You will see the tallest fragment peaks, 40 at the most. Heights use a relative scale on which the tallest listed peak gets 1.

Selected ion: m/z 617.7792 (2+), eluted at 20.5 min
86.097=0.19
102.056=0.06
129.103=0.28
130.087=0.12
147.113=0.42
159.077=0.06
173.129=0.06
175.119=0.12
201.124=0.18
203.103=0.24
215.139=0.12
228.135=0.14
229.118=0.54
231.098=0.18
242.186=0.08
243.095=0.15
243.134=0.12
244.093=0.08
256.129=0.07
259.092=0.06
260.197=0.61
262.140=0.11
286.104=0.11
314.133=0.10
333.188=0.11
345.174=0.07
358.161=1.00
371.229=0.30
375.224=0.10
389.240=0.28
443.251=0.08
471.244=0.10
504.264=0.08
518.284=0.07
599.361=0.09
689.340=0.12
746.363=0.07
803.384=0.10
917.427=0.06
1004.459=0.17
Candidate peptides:
- TESNGGPC[Carbamidomethyl]VGTR (confidence 99%)
Formula: C47H79N17O20S | Theoretical neutral mass: 1233.5408 Da | Mass error: +2.5 ppm | Cleavages seen: 7 of 11 | Neutral mass: 1233.544 Da
Marked peaks:
86.097=0.19 ?
102.056=0.06 immonium E
129.103=0.28 ?
130.087=0.12 ?
147.113=0.42 ?
159.077=0.06 ?
173.129=0.06 ?
175.119=0.12 y1
201.124=0.18 ?
203.103=0.24 a2
215.139=0.12 ?
228.135=0.14 ?
229.118=0.54 ?
231.098=0.18 b2
242.186=0.08 ?
243.095=0.15 ?
243.134=0.12 ?
244.093=0.08 ?
256.129=0.07 ?
259.092=0.06 ?
260.197=0.61 ?
262.140=0.11 ?
286.104=0.11 ?
314.133=0.10 ?
333.188=0.11 y3
345.174=0.07 y6++
358.161=1.00 ?
371.229=0.30 ?
375.224=0.10 ?
389.240=0.28 ?
443.251=0.08 ?
471.244=0.10 ?
504.264=0.08 ?
518.284=0.07 ?
599.361=0.09 ?
689.340=0.12 y6
746.363=0.07 y7
803.384=0.10 y8
917.427=0.06 y9
1004.459=0.17 y10

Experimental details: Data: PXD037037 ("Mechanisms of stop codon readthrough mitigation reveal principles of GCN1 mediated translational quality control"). Organisms in this study: Caenorhabditis elegans and Homo sapiens. The sample was digested using trypsin. The spectra come from Q Exactive HF, and fragmentation was by HCD.